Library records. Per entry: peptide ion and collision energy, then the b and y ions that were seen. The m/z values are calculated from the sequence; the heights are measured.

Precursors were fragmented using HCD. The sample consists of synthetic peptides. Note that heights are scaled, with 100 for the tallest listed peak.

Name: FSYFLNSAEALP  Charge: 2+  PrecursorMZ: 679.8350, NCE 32
116.071 100 y1
229.155 10 y2
398.171 7 b3
545.239 6 b4
658.324 5 b5
859.398 5 b7
1130.515 6 b10

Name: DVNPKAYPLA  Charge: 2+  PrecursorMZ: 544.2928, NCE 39
203.139 9 y2
215.103 34 b2
300.192 27 y3
329.146 18 b3
394.701 1 b7^2
426.198 5 b4
437.245 3 y8^2
443.227 4 b8^2
463.255 6 y4
554.293 7 b5
625.330 59 b6
662.387 2 y6
759.440 8 y7
788.394 100 b7
873.483 2 y8
885.446 1 b8

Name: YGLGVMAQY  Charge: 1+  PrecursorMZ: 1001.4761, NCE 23
221.092 1 b2
310.140 14 y2
334.176 1 b3
381.177 6 y3
391.198 6 b4
490.266 30 b5
512.217 41 y4
611.286 7 y5
621.307 51 b6
668.307 14 y6
692.344 64 b7
781.391 15 y7
820.402 100 b8
838.413 7 y8

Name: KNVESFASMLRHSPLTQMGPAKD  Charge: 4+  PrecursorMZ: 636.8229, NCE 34
134.045 30 y1
215.618 7 y4^2
243.145 12 b2
244.129 13 y5^2
262.140 59 y2
333.177 6 y3
342.214 11 b3
430.230 39 y4
467.575 9 b12^3
487.251 100 y5
496.586 25 b13^3
528.937 16 b14^3
529.271 29 y10^2
558.288 20 b5
566.631 15 b15^3
600.314 22 b16^3
618.292 60 y6
632.329 16 b11^2
643.000 9 b17^3
700.859 21 b12^2
705.357 15 b6
705.687 8 b19^3
744.375 69 b13^2
746.350 19 y7
776.394 12 b7
841.429 12 y15^2
847.398 40 y8
849.443 24 b15^2
863.426 8 b8
884.945 14 y16^2
899.967 18 b16^2
920.464 10 y17^2
960.482 6 y9
963.996 11 b17^2

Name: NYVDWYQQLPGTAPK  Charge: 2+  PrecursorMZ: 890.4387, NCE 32
147.113 3 y1
244.166 26 y2
278.114 38 b2
315.203 10 y3
377.182 23 b3
416.250 3 y4
473.272 4 y5
492.209 11 b4
570.325 100 y6
678.288 5 b5
683.409 18 y7
811.467 11 y8
841.352 3 b6
939.526 15 y9
969.410 1 b7
1097.469 1 b8
1102.589 23 y10
1210.553 2 b9
1288.668 10 y11
1403.695 19 y12
1502.764 7 y13

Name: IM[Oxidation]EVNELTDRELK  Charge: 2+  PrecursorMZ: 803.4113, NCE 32
147.113 37 y1
261.127 37 b2
390.169 76 b3
545.341 35 y4
608.830 19 y10^2
660.367 19 y5
673.352 38 y11^2
746.869 23 y12^2
761.415 41 y6
874.499 48 y7
1003.542 28 y8
1117.585 100 y9
1216.653 36 y10
1345.696 91 y11

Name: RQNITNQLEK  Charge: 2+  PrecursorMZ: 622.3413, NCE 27
147.113 68 y1
276.155 58 y2
285.167 2 b2
307.174 6 b5^2
364.196 10 b6^2
389.239 28 y3
399.210 6 b3
428.225 64 b7^2
484.767 25 b8^2
512.294 36 b4
517.298 9 y4
549.289 9 b9^2
613.342 68 b5
631.341 12 y5
727.385 30 b6
732.389 12 y6
855.443 86 b7
968.527 90 b8
1087.574 11 y9
1097.570 100 b9

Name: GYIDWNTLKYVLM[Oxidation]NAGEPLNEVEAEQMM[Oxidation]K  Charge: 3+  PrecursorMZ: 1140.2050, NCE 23
147.113 5 y1
221.092 9 b2
294.148 5 y2
334.176 6 b3
425.189 11 y3
449.203 7 b4
553.247 15 y4
635.282 9 b5
682.290 11 y5
717.834 100 y12^2
749.325 3 b6
753.327 26 y6
782.355 3 y13^2
807.405 5 b13^2
846.384 6 y15^2
850.373 4 b7
864.427 4 b14^2
882.370 29 y7
899.945 25 b15^2
928.456 5 b16^2
963.457 8 b8
981.438 21 y8
992.977 15 b17^2
1033.466 4 y18^2
1091.552 4 b9
1098.046 3 b19^2
1110.481 16 y9
1219.589 6 b21^2
1224.524 27 y10
1254.615 9 b10
1285.121 3 y22^2
1337.608 4 y11
1353.684 25 b11
1392.666 5 y24^2
1434.660 98 y12
1466.768 11 b12
1543.219 5 y26^2
1563.703 5 y13
1613.803 4 b13
1620.724 23 y14
1727.846 3 b14
1984.947 13 b17